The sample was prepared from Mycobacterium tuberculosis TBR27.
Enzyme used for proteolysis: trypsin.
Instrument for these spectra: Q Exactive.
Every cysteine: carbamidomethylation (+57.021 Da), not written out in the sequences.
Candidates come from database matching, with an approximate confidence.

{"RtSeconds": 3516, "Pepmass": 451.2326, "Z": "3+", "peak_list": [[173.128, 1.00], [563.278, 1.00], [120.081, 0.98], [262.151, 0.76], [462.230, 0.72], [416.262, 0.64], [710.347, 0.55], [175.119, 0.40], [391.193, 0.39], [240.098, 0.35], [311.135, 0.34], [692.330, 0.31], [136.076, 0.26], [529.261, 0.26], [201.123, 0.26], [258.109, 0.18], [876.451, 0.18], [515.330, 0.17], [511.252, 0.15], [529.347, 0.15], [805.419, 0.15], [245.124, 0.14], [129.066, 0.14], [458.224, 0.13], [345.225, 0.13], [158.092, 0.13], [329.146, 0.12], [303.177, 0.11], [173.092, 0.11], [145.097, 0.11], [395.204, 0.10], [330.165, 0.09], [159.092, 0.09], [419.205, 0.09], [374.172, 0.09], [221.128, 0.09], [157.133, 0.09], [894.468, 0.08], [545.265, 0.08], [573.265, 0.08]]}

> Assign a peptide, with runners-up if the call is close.
SLEQALFTAESR, 0.99

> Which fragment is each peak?
y1 = 175.119 | y2 = 262.151 | y3 = 391.193 | y4 = 462.230 | y5 = 563.278 | y6 = 710.347 | y8 = 894.468 | b2 = 201.123 | b3 = 330.165 | b4 = 458.224 | b5 = 529.261 | y1-NH3 = 158.092 | y2-NH3 = 245.124 | y5-H2O = 545.265 | y6-H2O = 692.330 | y7-H2O = 805.419 | y8-H2O = 876.451 | b5-H2O = 511.252 | a2 = 173.128 | TA-CO internal = 145.097 | TA internal = 173.092 | EQ-H2O internal = 240.098 | EQ internal = 258.109 | EQA-H2O internal = 311.135 | EQA internal = 329.146 | imm F = 120.081

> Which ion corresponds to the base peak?
m/z 173.128 is assigned as a2, that is, the first 2 residues (SL), charge 1+, minus CO.

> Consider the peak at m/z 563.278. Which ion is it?
The peak at m/z 563.278 belongs to y5, i.e. the last 5 residues (TAESR), charge 1+.

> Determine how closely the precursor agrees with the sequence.
Theoretical m/z 451.2333; mass error -1.5 ppm.